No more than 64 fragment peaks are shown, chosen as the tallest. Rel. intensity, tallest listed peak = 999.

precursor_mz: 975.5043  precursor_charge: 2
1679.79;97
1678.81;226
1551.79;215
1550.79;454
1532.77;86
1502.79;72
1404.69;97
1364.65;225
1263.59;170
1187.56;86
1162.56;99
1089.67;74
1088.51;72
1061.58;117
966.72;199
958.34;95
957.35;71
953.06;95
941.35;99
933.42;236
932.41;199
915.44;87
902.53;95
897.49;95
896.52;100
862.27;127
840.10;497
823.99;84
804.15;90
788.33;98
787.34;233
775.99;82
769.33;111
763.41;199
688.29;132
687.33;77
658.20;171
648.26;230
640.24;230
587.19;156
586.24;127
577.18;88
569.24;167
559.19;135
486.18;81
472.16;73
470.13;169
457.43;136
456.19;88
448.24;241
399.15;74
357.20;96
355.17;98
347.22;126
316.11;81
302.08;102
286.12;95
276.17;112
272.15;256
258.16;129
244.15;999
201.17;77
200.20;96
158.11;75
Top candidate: (cam)-TLKGETTTKAVDAETAEK - 90%
PTMs: carbamidomethylation on the N-terminus | Elemental formula: C81H140N22O33 | Theoretical neutral mass: 1948.9953 Da | Explained intensity: 64% | Bond coverage: 16 of 17 | Protein match: Immunoglobulin G-binding protein G (spg, P06654) | Position in protein: 307-324 | Taxon: Streptococcus sp. | Neutral mass: 1948.994 Da
Fragment matches: 244.15 = a_2 | 840.10 = y_16(2+) | 1550.79 = y_15 | 272.15 = b_2 | 448.24 = y_4 | 933.42 = y_9 | 648.26 = y_6 | 1678.81 = y_16 | 1364.65 = y_13 | 1551.79 = y_15 iso1 | 966.72 = precursor-H2O(2+) | 763.41 = y_7 | 1263.59 = y_12 | 569.24 = b_5-NH3 | 559.19 = y_5-H2O | 258.16 = y_2-H2O | 586.24 = b_5 | 862.27 = y_8 | 347.22 = y_3 | 1061.58 = y_10 | 276.17 = y_2 | 896.52 = y_17(2+) | 1162.56 = y_11 | 1679.79 = y_16 iso1 | 902.53 = b_17(2+) | 577.18 = y_5 | 915.44 = y_9-H2O | 1187.56 = b_11 | 1532.77 = y_15-H2O | 775.99 = y_15(2+) | 687.33 = b_6 | 1502.79 = b_14 | 1088.51 = b_10

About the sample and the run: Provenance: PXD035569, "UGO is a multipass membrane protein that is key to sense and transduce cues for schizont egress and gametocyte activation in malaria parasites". Organism of origin: Plasmodium berghei ANKA. Co-immunoprecipitation from purified gametocytes, on-bead trypsin digestion; nanoLC (Easy nLC1200) ESI-MS/MS on Orbitrap Fusion Lumos, data-dependent acquisition, MS1 at 120000 resolution, 3 s cycle. Conditions of this sample: strain: ANKA; material: purified gametocytes; extract: co-immunoprecipitation, on-bead trypsin digest. Proteins were subjected to digestion with trypsin. MS/MS acquired on Orbitrap Fusion Lumos. Fragment masses are of low resolution, good to about 0.5 m/z.